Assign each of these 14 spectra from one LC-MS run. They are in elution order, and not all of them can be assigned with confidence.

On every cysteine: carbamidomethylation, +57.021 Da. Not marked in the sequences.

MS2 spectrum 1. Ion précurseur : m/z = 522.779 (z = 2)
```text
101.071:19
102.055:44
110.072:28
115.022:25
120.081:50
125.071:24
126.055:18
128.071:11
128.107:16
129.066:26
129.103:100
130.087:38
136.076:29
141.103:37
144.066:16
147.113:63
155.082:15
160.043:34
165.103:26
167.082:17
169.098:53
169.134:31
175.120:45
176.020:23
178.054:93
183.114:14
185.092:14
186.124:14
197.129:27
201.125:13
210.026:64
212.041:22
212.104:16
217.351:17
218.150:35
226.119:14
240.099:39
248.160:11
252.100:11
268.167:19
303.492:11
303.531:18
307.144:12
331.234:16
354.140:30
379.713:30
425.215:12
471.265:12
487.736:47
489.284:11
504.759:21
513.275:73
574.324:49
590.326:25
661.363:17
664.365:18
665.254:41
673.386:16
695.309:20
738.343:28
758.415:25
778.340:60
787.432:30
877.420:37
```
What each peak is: a1 (101.071), y1-H2O (129.103), y1-NH3 (130.087), y1 (147.113), y2-NH3 (201.125), y2 (218.150), b2-NH3 (240.099), y3 (331.234), b3-NH3 (354.140), precursor-H2O²⁺ (513.275), y5 (574.324), y6 (673.386), b6-H2O (695.309), y7 (787.432)
Candidate sequences:
- QQNVDQLAK picked at isotope +1 (0.99)
Calculated mass: 1042.5407 Da
Measured neutral mass: 1043.543 Da (M+1 peak)

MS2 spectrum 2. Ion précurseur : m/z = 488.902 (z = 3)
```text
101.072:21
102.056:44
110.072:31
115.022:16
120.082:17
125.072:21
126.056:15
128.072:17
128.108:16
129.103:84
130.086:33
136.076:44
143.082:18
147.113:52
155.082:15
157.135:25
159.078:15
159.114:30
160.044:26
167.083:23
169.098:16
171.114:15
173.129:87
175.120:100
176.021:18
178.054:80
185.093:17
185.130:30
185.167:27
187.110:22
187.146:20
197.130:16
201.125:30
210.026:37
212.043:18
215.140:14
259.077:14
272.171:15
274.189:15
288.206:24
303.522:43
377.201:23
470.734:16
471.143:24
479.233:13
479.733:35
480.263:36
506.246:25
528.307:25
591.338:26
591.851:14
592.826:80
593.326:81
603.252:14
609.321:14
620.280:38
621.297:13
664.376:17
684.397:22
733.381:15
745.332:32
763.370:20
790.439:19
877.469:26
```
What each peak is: Imm-E (102.056), b2-NH3 (169.098), y1 (175.120), y3 (377.201), b9-H2O²⁺ (470.734), b9²⁺ (479.733), y4 (506.246), y5-NH3 (603.252), y5 (620.280), b7 (745.332)
Candidate sequences:
- GKLSEDDVNEAMR picked at isotope +1 (0.75)
- anything else (0.25)
Measured neutral mass: 1463.684 Da (M+1 peak)

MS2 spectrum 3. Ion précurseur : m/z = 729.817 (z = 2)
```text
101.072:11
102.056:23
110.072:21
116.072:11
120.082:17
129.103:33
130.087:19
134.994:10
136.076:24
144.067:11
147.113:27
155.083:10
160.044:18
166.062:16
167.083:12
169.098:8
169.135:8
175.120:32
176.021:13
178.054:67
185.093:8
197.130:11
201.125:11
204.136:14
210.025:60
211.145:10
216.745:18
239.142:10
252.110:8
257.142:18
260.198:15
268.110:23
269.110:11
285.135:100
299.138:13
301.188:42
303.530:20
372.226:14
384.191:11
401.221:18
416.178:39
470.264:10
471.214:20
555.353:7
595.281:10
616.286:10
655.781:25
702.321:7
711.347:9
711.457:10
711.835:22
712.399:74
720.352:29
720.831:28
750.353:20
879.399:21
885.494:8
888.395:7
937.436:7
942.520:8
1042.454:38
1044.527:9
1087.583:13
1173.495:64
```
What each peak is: Imm-E (102.056), Imm-H (110.072), Imm-F (120.082), Imm-Y (136.076), y1 (175.120), a2 (257.142), b2 (285.135), y3-NH3 (384.191), y3 (401.221), b3 (416.178), y10²⁺ (655.781), y6 (750.353), y7 (879.399), y8 (1042.454), y9 (1173.495)
Candidate sequences:
- FHMYEGYEPER picked at isotope +1 (0.99)
Calculated mass: 1456.6082 Da
Measured neutral mass: 1457.619 Da (M+1 peak)

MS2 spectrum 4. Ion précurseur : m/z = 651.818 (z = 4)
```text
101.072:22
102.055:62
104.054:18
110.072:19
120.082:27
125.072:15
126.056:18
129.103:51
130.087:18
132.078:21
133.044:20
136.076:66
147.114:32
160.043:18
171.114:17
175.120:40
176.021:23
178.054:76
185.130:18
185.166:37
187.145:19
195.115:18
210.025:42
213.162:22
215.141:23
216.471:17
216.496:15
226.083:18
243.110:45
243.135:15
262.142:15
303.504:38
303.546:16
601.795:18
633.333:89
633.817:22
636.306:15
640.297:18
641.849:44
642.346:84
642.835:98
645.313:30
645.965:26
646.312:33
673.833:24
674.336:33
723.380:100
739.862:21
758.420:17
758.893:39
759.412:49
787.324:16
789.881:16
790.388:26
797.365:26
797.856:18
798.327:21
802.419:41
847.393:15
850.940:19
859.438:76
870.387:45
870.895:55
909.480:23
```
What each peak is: Imm-Q (101.072), Imm-E (102.055), Imm-H (110.072), Imm-Y (136.076), y1 (175.120), b2-NH3 (226.083), b2 (243.110), y11-NH3²⁺ (633.333), y11²⁺ (641.849), y11²⁺+i (642.346), y12²⁺ (723.380), y13²⁺ (758.893), b7 (787.324), y14²⁺ (802.419), y15²⁺ (859.438)
Candidate sequences:
- NQNTAEEVNSAYTEAHSIDVVRR picked at isotope +1 (0.85)
- NQN(deam)TAEEVNSAYTEAHSIDVVRR (0.05)
A deamidated peptide is hard to tell from a heavier isotope of the unmodified one.
Calculated mass: 2602.2372 Da
Measured neutral mass: 2603.243 Da (M+1 peak)

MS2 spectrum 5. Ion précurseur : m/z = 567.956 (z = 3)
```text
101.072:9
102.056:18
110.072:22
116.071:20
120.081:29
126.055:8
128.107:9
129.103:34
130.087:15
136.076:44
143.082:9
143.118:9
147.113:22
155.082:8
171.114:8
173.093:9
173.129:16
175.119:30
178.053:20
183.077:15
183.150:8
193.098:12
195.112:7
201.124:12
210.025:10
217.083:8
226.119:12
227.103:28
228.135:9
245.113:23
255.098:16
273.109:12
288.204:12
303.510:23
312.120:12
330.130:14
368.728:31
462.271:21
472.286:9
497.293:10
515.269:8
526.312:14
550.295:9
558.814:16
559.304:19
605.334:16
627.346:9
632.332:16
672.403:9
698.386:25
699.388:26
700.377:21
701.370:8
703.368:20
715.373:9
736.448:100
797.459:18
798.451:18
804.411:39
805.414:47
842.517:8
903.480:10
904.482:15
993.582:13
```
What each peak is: Imm-E (102.056), Imm-H (110.072), a1 (116.071), Imm-Y (136.076), y1 (175.119), a2 (245.113), b2-H2O (255.098), b2 (273.109), y2 (288.204), b3-H2O (312.120), b3 (330.130), y6²⁺ (368.728), y9²⁺ (497.293), y4 (526.312), y11²⁺ (605.334), y13²⁺ (715.373), y6 (736.448), y9 (993.582)
Candidate sequences:
- (ac)-TEGYSEGTVPLHTLR (0.85)
- anything else (0.15)
Calculated mass: 1700.8370 Da
Measured neutral mass: 1700.846 Da

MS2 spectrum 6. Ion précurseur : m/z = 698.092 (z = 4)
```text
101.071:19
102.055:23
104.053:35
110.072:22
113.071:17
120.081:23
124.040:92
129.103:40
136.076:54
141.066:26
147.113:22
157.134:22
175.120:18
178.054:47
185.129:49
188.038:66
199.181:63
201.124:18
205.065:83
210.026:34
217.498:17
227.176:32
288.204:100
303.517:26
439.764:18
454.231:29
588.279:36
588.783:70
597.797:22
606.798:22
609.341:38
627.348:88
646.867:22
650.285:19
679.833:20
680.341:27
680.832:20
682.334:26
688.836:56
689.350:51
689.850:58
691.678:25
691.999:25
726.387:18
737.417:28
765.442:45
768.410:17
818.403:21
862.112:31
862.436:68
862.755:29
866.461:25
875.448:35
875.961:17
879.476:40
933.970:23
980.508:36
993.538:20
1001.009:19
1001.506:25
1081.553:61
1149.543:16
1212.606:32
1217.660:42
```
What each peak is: Imm-Q (101.071), Imm-M (104.053), Imm-H (110.072), Imm-Y (136.076), b2-CH4SO (141.066), y1 (175.120), b2 (205.065), y2 (288.204), y7²⁺ (439.764), y11²⁺ (646.867), y6 (765.442), y13²⁺ (768.410), y22³⁺ (862.112), y15²⁺ (875.961), y8 (993.538), y17²⁺ (1001.009), y17²⁺+i (1001.506)
Candidate sequences:
- GM(ox)MTTIHSYTNDQSVLDLPHKDLR picked at isotope +1 (0.85)
- anything else (0.15)
Calculated mass: 2787.3320 Da
Measured neutral mass: 2788.339 Da (M+1 peak)

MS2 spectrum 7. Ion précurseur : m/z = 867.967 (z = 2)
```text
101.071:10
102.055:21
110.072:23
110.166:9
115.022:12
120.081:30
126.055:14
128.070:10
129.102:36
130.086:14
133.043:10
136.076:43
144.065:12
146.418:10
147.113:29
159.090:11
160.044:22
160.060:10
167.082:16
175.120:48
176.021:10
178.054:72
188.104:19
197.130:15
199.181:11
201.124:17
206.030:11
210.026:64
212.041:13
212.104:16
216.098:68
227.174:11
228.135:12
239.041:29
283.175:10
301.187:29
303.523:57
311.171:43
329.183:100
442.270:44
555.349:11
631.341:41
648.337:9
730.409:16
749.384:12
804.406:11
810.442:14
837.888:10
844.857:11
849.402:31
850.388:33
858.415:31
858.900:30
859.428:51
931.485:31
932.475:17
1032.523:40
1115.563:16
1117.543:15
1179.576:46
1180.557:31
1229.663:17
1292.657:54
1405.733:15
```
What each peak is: Imm-Q (101.071), y1-H2O (129.102), y1-NH3 (130.086), y1 (147.113), a2 (188.104), b2 (216.098), internal VGA (228.135), a3 (301.187), b3-H2O (311.171), b3 (329.183), b4 (442.270), b5 (555.349), y6 (631.341), y7 (730.409), y15²⁺ (810.442), y9 (931.485), y10 (1032.523), y11-CH4SO (1115.563), y11 (1179.576), y12 (1292.657), y13 (1405.733)
Candidate sequences:
- NTLIIM(ox)TSNVGADQIK picked at isotope +1 (0.99)
Calculated mass: 1732.9029 Da
Measured neutral mass: 1733.919 Da (M+1 peak)

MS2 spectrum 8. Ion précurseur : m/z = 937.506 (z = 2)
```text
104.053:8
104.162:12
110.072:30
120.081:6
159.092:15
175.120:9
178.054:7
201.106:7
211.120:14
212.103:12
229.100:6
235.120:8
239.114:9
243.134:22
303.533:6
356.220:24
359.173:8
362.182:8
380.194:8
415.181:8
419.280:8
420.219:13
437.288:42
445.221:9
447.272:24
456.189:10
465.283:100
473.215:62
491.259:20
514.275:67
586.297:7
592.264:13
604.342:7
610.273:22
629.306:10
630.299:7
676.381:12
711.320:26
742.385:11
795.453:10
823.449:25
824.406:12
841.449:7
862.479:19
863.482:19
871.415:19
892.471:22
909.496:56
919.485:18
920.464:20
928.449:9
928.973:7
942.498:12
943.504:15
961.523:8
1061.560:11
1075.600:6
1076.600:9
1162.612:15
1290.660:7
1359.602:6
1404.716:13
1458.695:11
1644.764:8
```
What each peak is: y1 (175.120), b2 (243.134), b3 (356.220), y4 (420.219), y5 (491.259), y6 (604.342), y9-H2O (942.498), y9-H2O+i (943.504), y10 (1061.560), y11 (1162.612), y12 (1290.660), y13 (1404.716)
Candidate sequences:
- IELLNQTTNELIAGTSR picked at isotope +1 (0.90)
Calculated mass: 1871.9953 Da
Measured neutral mass: 1872.997 Da (M+1 peak)

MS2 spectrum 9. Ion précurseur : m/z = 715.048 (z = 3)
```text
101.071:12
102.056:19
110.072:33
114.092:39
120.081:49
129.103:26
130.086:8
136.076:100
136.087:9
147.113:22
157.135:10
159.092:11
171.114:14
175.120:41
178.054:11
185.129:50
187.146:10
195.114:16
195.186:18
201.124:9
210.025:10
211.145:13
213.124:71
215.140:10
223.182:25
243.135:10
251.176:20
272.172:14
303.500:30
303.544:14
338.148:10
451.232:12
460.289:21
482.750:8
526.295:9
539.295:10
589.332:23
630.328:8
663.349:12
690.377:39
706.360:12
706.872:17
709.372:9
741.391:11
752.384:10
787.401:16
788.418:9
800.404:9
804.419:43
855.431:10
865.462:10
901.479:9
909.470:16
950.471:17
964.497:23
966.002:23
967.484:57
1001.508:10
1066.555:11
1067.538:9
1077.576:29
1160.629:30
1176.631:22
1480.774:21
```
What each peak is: Imm-E (102.056), Imm-H (110.072), a1 (114.092), Imm-F (120.081), Imm-Y (136.076), y1 (175.120), a2 (185.129), b2-H2O (195.114), b2 (213.124), internal IE-CO (215.140), internal IE (243.135), internal EAH (338.148), internal IEAH (451.232), y4 (460.289), b9²⁺ (482.750), b5 (526.295), b10²⁺ (539.295), y5 (589.332), b6 (663.349), y6 (690.377), precursor-NH3³⁺ (709.372), y7-NH3 (787.401), y14-H2O²⁺ (800.404), y7 (804.419), y16²⁺ (909.470), y8-NH3 (950.471), b9 (964.497), y17²⁺ (966.002), y8 (967.484), y18²⁺ (1001.508), y9 (1066.555), b10 (1077.576), b11 (1176.631), y13 (1480.774)
Candidate sequences:
- (fo)-IAIEAHPGFLVYNTETALR (0.65)
- anything else (0.35)
Measured neutral mass: 2142.122 Da

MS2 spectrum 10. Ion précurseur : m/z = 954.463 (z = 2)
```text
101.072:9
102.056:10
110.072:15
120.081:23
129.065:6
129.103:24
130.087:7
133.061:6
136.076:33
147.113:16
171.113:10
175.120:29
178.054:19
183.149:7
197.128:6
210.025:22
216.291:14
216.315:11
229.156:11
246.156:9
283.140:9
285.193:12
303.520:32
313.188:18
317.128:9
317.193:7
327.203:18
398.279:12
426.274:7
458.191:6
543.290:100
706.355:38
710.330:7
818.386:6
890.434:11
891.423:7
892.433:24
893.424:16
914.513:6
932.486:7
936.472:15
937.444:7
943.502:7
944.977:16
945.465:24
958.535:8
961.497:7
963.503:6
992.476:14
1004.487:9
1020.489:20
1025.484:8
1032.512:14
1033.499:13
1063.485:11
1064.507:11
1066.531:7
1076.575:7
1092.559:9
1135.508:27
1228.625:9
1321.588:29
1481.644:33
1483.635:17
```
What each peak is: Imm-Q (101.072), Imm-E (102.056), Imm-Y (136.076), b2 (171.113), y1 (175.120), y2 (246.156), internal GVGV (313.188), internal GVC (317.128), y3 (317.193), b4 (327.203), a5 (398.279), b5 (426.274), y5 (543.290), y6 (706.355), y7 (892.433), y8 (1020.489), y9 (1135.508), y10 (1321.588), y11 (1481.644)
Candidate sequences:
- IGVGVCWDQWYPEAAR picked at isotope +1 (0.90)
Calculated mass: 1905.8832 Da
Measured neutral mass: 1906.911 Da (M+1 peak)

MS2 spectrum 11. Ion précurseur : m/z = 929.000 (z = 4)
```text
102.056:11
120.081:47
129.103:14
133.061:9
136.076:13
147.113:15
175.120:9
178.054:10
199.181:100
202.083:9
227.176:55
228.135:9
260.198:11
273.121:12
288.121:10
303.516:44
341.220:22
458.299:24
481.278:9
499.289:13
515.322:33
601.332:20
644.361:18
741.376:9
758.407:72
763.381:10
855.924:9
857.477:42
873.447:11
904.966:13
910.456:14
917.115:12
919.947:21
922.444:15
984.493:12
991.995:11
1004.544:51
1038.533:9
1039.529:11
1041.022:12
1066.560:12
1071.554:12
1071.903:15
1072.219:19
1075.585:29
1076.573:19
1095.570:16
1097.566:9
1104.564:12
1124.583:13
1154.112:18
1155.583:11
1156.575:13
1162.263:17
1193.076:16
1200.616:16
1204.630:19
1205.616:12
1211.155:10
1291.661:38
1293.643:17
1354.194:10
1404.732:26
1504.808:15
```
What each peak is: Imm-E (102.056), Imm-F (120.081), y1-H2O (129.103), Imm-Y (136.076), y1 (147.113), a2 (199.181), internal NS (202.083), b2 (227.176), internal LN (228.135), y2 (260.198), internal NSA (273.121), internal SEA (288.121), b3 (341.220), y4 (458.299), b5-H2O (481.278), b5 (499.289), y5 (515.322), y6 (644.361), y7-NH3 (741.376), y7 (758.407), b14²⁺ (763.381), y8 (857.477), y9 (1004.544), y28³⁺ (1038.533), b19-NH3²⁺ (1039.529), y29³⁺ (1071.554), y10 (1075.585), b20-H2O²⁺ (1095.570), b20²⁺ (1104.564), b21²⁺ (1154.112), y32³⁺ (1162.263), y11 (1204.630), y12 (1291.661), b25²⁺ (1354.194), y13 (1404.732)
Candidate sequences:
- LLNSAVANAEHNYQLDVNKLVISEAFVNEGPTLK picked at isotope +2 (0.98)
Calculated mass: 3709.9315 Da
Measured neutral mass: 3711.971 Da (M+2 peak)

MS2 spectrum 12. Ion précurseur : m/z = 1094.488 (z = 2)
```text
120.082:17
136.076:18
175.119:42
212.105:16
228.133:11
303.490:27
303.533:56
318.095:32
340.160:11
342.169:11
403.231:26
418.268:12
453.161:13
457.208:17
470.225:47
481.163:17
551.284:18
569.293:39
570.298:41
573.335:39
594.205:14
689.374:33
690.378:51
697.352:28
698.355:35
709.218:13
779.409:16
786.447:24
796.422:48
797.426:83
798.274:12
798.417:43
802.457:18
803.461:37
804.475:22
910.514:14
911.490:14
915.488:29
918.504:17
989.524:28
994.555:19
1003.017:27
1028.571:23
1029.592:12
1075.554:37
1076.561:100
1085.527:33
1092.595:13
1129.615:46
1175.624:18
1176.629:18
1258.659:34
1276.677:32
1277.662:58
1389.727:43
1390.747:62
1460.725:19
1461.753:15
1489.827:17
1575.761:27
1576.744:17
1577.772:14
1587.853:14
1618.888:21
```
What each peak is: Imm-Y (136.076), y1 (175.119), b3 (318.095), y3 (403.231), a4 (453.161), b4 (481.163), y5 (573.335), b6-H2O (709.218), y7 (786.447), b7 (798.274), y8 (915.488), y9 (1028.571), y10 (1129.615), y11 (1258.659), y12 (1389.727), y13 (1460.725), y14 (1575.761)
Candidate sequences:
- SDDYMDAMETLENVGLIDR picked at isotope +1 (0.99)
Calculated mass: 2185.9508 Da
Measured neutral mass: 2186.961 Da (M+1 peak)

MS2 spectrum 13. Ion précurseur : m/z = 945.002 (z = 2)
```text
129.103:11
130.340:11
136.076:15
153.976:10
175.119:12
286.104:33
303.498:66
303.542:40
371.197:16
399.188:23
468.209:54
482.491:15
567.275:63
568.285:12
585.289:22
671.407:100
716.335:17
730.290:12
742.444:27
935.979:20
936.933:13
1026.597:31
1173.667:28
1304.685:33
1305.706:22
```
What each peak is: y1-H2O (129.103), b3 (286.104), b4 (399.188), b5-H2O (468.209), b6-H2O (567.275), b6 (585.289), y7 (671.407), b7 (716.335), y8 (742.444), precursor-H2O²⁺ (935.979), y11 (1026.597), y12 (1173.667)
Candidate sequences:
- (ac)-EGGLSVMFGNLAPGGSIIK (0.40)
- anything else (0.60)
Measured neutral mass: 1887.989 Da

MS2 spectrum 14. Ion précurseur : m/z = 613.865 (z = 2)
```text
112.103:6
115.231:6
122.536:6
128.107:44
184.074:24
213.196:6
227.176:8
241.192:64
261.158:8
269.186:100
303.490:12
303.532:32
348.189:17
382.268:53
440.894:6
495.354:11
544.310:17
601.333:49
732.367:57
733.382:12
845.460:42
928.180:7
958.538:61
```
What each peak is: a1 (128.107), internal LL (227.176), a2 (241.192), y3 (261.158), b2 (269.186), y4 (348.189), b3 (382.268), b4 (495.354), y6 (544.310), y7 (601.333), y8 (732.367), y9 (845.460), y10 (958.538)
Candidate sequences:
- (ac)-ILLLMGPVSGGK (0.85)
- anything else (0.15)
Calculated mass: 1225.7104 Da
Measured neutral mass: 1225.715 Da

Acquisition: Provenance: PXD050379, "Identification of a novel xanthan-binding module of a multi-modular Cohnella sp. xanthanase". Sample: Cohnella sp. Culture supernatants in LDS buffer, short NuPAGE run, in-gel trypsin digestion; nanoLC C18 110 min gradient on Q Exactive HF-X, positive DDA HCD; MaxQuant LFQ. Experimental condition: strain: 56 VKM B-36720; genome: JAZDQE000000000; material: culture supernatant (secretome); extract: in-gel tryptic digest. Digestion was done with trypsin. Dissociation method: HCD.